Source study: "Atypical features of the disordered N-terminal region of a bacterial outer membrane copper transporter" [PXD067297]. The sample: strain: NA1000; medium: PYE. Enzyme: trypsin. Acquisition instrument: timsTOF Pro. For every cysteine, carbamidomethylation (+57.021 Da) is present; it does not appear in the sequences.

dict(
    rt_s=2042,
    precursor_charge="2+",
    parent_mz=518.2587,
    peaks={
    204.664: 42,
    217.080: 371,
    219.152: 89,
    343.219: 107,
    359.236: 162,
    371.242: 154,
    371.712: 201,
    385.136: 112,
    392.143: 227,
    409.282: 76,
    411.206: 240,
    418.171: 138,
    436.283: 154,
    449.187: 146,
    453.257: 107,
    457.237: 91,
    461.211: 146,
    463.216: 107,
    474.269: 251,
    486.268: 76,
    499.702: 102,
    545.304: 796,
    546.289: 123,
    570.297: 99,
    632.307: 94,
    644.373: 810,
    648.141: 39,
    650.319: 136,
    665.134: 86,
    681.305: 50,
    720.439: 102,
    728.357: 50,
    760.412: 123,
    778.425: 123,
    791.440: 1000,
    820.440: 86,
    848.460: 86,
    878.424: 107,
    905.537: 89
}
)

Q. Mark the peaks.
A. 359.236 (y3 +ALR); 474.269 (y4 +D); 545.304 (y5 +A); 644.373 (y6 +V); 791.440 (y7 +F); 392.143 (b3 +DEF); 457.237 (y4-NH3); 217.080 (a2)

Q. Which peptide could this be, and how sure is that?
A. DEFVADALR (high)